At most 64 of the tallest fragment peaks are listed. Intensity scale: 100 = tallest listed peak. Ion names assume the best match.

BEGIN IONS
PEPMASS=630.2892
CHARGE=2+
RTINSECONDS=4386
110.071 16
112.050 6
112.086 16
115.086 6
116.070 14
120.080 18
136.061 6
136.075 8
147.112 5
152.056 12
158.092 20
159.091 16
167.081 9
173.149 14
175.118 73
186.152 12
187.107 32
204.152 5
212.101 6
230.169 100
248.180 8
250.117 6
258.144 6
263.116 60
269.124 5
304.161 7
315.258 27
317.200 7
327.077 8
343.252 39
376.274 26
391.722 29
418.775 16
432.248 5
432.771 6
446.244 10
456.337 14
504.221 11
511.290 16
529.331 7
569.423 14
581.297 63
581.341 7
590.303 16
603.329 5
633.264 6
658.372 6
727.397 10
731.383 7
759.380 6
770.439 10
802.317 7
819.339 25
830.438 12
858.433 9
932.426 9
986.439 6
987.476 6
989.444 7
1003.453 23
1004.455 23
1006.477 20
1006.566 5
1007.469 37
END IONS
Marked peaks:
230.169: cleaved tag
175.118: y1
581.297: parent-H3PO4 2+
343.252: b1
315.258: a1
819.339: y6-H3PO4
158.092: y1-NH3
159.091: imm W
112.086: imm R-NH3
504.221: y4-H3PO4
727.397: b4-H3PO4
858.433: b5-H3PO4
529.331: b2
304.161: y2
633.264: y5-H3PO4
987.476: b6-H3PO4
658.372: b3
Call: [+229.1629]-LWES[+79.9663]MER
Confidence in the match: very strong, 99%
Modified residues: a TMT 6/10/11-plex tag on the N-terminus and phosphorylation on S4
Chemical formula: C49[13C]4H84N12[15N]O18PS
Calculated monoisotopic mass: 1258.5620 Da
Precursor mass error: +1.5 ppm
Explained intensity: 42%
Backbone bonds with an ion: 5 of 6
Protein match: Pleckstrin homology-like domain family B member 1 (PHLDB1, Q86UU1)
Residues: 675-681
Measured neutral mass: 1258.564 Da
Residues the ladder does not order: S4-M5

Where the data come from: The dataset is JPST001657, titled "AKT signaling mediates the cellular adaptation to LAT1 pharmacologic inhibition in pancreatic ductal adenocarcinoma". Organism of origin: Homo sapiens. Proteolysis: trypsin. Instrument of acquisition: Q Exactive.